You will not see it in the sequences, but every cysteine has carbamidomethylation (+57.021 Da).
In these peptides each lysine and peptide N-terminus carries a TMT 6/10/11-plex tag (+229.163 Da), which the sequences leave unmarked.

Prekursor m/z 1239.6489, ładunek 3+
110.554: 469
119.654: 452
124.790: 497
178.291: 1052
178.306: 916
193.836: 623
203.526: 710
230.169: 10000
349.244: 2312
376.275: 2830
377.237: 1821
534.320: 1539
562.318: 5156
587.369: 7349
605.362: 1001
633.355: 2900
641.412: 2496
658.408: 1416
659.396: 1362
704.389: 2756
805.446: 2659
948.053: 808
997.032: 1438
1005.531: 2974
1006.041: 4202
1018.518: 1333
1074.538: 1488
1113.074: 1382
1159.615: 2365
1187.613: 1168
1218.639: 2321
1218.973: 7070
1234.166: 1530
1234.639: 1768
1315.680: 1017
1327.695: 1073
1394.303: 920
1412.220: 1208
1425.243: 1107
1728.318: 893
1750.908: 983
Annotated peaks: 376.275 y1 | 587.369 y3 | 658.408 y4 | 1159.615 y9 | 1005.531 y17^2+ | 1113.074 y20^2+ | 377.237 b1 | 562.318 b3 | 633.355 b4 | 704.389 b5 | 805.446 b6 | 997.032 y17-17^2+ | 1074.538 b9-64 | 1315.680 b12-64 | 349.244 a1 | 534.320 a3 | 605.362 a4 | 230.169 cleaved tag | 1006.041 y17^2+ 13C
Likeliest peptide: FGQAATM[Oxidation]EGIGAIGGTPPAFNRPAPGAEFAPNK (probable)
Mods: oxidation on M7; Formula: C161[13C]8H260N42[15N]2O48S; Calculated mass: 3715.9186 Da; Precursor error: +1.7 ppm; Backbone bonds with an ion: 11 of 32; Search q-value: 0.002; Neutral mass: 3715.925 Da; Order not shown by the fragments: G2-Q3, M7-I13, G14-T16, P17-A24, P25-F29, P31-N32

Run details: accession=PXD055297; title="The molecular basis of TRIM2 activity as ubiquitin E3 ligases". The study covers Homo sapiens and Mus musculus. Sample conditions: method: TMT isobaric labelling, high pH reversed-phase fractionation, nanoLC-MS/MS DDA; fraction: fraction 3. The protease used was trypsin. Ion dissociation was performed by HCD.